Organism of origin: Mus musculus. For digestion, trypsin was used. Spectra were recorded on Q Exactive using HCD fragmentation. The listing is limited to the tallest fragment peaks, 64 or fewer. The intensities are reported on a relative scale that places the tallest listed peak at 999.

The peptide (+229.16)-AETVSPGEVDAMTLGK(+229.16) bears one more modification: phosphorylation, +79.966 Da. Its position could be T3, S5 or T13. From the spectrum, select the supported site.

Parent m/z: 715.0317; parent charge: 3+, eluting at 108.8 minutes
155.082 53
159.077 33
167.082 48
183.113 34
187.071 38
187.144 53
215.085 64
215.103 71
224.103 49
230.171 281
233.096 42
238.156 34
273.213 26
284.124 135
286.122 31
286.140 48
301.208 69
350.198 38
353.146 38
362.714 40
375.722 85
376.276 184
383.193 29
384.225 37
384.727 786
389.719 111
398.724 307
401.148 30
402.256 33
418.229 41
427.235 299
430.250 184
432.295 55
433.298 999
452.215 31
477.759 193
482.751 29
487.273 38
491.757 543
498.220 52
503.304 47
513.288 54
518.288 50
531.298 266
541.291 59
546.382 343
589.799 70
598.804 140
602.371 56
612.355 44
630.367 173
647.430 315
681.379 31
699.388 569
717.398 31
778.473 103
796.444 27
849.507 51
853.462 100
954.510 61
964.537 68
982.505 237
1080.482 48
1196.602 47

There is a fit between b3 at 531.298 and b4 at 630.367 and S5, and none between b3 at 531.298 and b4 at 630.367 and T3. For y4 at 647.430, y5 at 778.473 and y7 at 964.537, S5 gives a match and placement on T13 gives none. (+229.16)-AETVS(+79.97)PGEVDAMTLGK(+229.16), with S5 as the site.

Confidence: secure, 99%
Assigned peaks: 376.28 = y1 | 433.30 = y2 | 546.38 = y3 | 647.43 = y4 | 778.47 = y5 | 849.51 = y6 | 964.54 = y7 | 301.21 = b1 | 430.25 = b2 | 531.30 = b3 | 630.37 = b4 | 1080.48 = b8 | 513.29 = b3-H2O | 612.36 = b4-H2O | 699.39 = b5-H3PO4 | 796.44 = b6-H3PO4 | 853.46 = b7-H3PO4 | 982.51 = b8-H3PO4 | 1196.60 = b10-H3PO4 | 273.21 = a1 | 402.26 = a2 | 503.30 = a3 | 602.37 = a4 | 155.08 = internal PG | 159.08 = internal GE-CO | 187.07 = internal GE | 215.09 = internal MT-H2O | 215.10 = internal VD | 233.10 = internal MT | 284.12 = internal PGE | 286.14 = internal GEV | 383.19 = internal PGEV | 498.22 = internal PGEVD | 230.17 = cleaved tag